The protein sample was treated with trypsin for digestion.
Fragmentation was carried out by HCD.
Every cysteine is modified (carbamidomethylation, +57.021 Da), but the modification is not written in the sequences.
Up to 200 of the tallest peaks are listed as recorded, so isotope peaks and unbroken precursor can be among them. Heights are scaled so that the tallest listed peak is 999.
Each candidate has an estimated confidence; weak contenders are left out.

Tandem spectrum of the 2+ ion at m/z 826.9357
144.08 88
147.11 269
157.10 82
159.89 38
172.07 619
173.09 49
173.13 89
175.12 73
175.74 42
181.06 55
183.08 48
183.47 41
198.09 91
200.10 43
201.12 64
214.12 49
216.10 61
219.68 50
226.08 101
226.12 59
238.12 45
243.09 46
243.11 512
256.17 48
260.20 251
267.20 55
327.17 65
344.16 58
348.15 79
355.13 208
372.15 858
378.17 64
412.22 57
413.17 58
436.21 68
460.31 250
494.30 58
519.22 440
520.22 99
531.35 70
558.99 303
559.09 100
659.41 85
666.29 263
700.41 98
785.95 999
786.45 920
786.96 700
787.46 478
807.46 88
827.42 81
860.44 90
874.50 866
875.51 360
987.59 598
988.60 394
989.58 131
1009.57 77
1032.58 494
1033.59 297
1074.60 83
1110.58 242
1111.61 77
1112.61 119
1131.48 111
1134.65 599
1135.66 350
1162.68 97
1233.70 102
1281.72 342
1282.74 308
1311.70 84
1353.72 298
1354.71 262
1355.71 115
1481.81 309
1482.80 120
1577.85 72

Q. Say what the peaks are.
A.
mz,ion
144.08,a1
147.11,y1
172.07,b1
173.13,internal LS-CO
198.09,internal SQ-H2O
200.10,internal QA
201.12,internal LS
216.10,internal SQ
226.08,b2-NH3
243.11,b2
260.20,y2
344.16,a3
355.13,b3-NH3
372.15,b3
460.31,y4
494.30,y9²⁺
519.22,b4
520.22,b4 iso1
531.35,y5
659.41,y6
666.29,b5
874.50,y8
875.51,y8 iso1
987.59,y9
988.60,y9 iso1
1134.65,y10
1135.66,y10 iso1
1281.72,y11
1481.81,y13
1482.80,y13 iso1

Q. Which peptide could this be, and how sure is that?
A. (carb)-QAEFFLSQQASLLK [99%]

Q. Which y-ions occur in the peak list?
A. y1, y2, y4, y5, y6, y8, y9, y10, y11 and y13.

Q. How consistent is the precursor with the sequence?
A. The mass error is -0.1 ppm, as the calculated m/z is 826.9358.

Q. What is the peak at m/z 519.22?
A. The ion at m/z 519.22 is b4, corresponding to the first 4 residues (QAEF), charge 1+.

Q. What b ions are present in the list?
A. b1, b2, b3, b4 and b5.